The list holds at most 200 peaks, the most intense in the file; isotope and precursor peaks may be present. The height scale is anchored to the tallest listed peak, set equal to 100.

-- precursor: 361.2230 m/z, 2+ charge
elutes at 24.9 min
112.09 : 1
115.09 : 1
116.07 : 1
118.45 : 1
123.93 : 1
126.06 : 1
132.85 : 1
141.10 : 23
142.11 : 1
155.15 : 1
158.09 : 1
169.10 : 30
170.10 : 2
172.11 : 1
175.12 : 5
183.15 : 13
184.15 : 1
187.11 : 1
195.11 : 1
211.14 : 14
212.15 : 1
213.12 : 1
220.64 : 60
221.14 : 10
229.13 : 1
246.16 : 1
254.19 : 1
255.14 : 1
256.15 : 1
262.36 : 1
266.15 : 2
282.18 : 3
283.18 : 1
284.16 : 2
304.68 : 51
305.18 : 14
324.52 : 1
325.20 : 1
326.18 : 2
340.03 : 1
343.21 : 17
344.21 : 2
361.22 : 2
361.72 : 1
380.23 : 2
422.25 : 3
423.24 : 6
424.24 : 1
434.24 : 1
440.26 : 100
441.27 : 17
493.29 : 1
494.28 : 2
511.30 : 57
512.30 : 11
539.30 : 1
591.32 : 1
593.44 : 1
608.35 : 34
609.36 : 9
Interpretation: LPAPPAR
Conf.: 0.99
Mods: none
Elemental formula: C33H56N10O8
Theoretical neutral mass: 720.4283 Da
Measured neutral mass: 720.431 Da
Peak annotations: 175.12 = y1; 246.16 = y2; 343.21 = y3; 440.26 = y4; 220.64 = y4^2; 511.30 = y5; 256.15 = y5^2; 608.35 = y6; 304.68 = y6^2; 211.14 = b2; 282.18 = b3; 158.09 = y1-17; 229.13 = y2-17; 325.20 = y3-18; 326.18 = y3-17; 422.25 = y4-18; 423.24 = y4-17; 494.28 = y5-17; 591.32 = y6-17; 183.15 = a2; 254.19 = a3; 361.22 = parent^2; 141.10 = PA-28 internal; 169.10 = PA internal; 195.11 = PP internal; 266.15 = PAP internal; 112.09 = imm(R-17); 142.11 = PA-28 internal 13C; 170.10 = PA internal 13C; 184.15 = a2 13C; 212.15 = b2 13C; 221.14 = y4^2 13C; 305.18 = y6^2 13C; 344.21 = y3 13C; 361.72 = parent^2 13C; 424.24 = y4-17 13C; 441.27 = y4 13C; 512.30 = y5 13C; 609.36 = y6 13C

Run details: Sample species: Homo sapiens. Fragmentation by HCD.